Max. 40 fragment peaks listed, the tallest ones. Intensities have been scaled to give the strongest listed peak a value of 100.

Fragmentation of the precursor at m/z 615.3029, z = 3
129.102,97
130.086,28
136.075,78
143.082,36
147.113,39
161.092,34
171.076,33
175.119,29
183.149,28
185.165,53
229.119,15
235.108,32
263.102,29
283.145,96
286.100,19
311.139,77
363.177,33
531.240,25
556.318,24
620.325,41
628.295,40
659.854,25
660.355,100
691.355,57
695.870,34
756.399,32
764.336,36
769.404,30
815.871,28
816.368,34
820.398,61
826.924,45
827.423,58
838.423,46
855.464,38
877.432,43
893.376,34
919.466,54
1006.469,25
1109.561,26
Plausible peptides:
1. DAKTDPPIIEGNM(+15.99)EAAR, high, 90%
Modifications: oxidation on M13
Source protein: Contactin-1 (CNTN1, Q12860)
Measured neutral mass: 1842.887 Da
Fragment ions: {"y1": 175.119, "b7++": 363.177, "b5": 531.240, "b6": 628.295, "y7": 764.336, "b8": 838.423, "y8": 893.376, "y9": 1006.469}

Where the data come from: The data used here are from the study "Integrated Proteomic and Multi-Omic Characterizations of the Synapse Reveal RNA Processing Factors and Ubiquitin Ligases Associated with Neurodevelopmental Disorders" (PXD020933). Species listed for the study: Homo sapiens and Mus musculus. PSD fractionation (sucrose/Triton/deoxycholate) or antibody immunoprecipitation from cortex lysate; SDS-PAGE, gel slices trypsin-digested, peptides extracted, stage-tip desalting; nanoLC (EASY-nLC1200) on Q Exactive Plus Orbitrap. Recorded for this sample: material: fetal cortex; time: third trimester; extract: postsynaptic density fraction. The digesting enzyme was trypsin. Which fragmentation method? HCD.